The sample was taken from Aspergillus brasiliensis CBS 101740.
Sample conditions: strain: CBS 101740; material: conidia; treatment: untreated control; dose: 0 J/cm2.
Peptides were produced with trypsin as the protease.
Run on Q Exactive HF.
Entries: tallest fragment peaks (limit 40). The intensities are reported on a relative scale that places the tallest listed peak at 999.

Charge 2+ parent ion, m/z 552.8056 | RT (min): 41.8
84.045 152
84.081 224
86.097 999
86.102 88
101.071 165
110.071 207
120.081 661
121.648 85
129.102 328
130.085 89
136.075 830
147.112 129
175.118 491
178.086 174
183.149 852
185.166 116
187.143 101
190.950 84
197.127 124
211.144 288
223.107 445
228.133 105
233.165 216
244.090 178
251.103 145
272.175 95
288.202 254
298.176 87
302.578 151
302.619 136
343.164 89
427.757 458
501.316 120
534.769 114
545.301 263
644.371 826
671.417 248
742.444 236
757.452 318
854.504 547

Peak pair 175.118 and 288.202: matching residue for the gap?
Observed 113.084, residue mass 113.084, matched to leucine or isoleucine (L/I).

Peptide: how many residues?
9 residues long.

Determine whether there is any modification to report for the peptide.
No.

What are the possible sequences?
YSPIVQELR - high

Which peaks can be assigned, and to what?
* 84.045 = immonium E-H2O
* 86.097 = immonium L/I
* 101.071 = immonium Q
* 136.075 = immonium Y
* 175.118 = y1+
* 183.149 = PI-CO internal
* 211.144 = PI internal
* 223.107 = a2+
* 228.133 = VQ internal
* 251.103 = b2+
* 288.202 = y2+
* 298.176 = SPI internal
* 427.757 = y7++
* 545.301 = y4+
* 644.371 = y5+
* 757.452 = y6+
* 854.504 = y7+

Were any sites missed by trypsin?
No site was missed.

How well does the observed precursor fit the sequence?
The expected m/z is 552.8060, making the error -0.8 ppm.

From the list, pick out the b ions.
b2.

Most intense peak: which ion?
Ion: immonium L/I. m/z: 86.097. Corresponds to the immonium ion of leucine or isoleucine.